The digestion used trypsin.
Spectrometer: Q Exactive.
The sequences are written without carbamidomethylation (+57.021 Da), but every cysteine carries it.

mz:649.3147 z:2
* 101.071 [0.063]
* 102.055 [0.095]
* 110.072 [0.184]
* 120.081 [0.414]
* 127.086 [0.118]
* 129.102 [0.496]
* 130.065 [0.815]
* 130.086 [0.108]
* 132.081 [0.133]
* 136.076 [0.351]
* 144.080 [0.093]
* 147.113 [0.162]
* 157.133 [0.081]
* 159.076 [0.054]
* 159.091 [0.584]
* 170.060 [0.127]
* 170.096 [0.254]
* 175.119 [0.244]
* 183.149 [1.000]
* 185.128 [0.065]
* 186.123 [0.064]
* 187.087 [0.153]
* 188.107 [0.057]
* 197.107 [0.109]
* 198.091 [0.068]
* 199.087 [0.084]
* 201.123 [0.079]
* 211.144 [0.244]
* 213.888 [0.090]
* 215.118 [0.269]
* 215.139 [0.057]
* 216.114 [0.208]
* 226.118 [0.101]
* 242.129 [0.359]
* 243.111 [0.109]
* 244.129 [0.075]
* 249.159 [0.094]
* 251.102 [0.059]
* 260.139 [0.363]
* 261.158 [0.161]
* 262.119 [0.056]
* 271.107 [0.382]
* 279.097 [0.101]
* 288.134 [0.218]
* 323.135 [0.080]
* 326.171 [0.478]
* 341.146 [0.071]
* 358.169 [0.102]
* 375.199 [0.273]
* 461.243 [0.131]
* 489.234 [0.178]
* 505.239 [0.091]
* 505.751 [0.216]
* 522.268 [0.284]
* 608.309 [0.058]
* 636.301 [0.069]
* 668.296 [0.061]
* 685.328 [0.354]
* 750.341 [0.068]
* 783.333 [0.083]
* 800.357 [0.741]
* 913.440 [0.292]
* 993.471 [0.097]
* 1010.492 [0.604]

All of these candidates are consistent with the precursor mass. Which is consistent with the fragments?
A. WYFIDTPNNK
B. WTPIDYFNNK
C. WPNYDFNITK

B

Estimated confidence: very high, 99%
Labelled peaks:
mz,ion
183.149,int(PI-CO)
800.357,y6
1010.492,y8
159.091,W immonium
129.102,y1-H2O
326.171,int(PID)
120.081,F immonium
260.139,a2
685.328,y5
136.076,Y immonium
913.440,y7
522.268,y4
375.199,y3
211.144,int(PI)
288.134,b2
505.751,y8++
489.234,int(PIDY)
147.113,y1
261.158,y2
130.086,y1-NH3
358.169,y3-NH3
279.097,int(DY)
993.471,y8-NH3
505.239,y4-NH3
783.333,y6-NH3
244.129,y2-NH3
636.301,int(PIDYF)
750.341,int(PIDYFN)
251.102,int(DY-CO)
262.119,int(FN)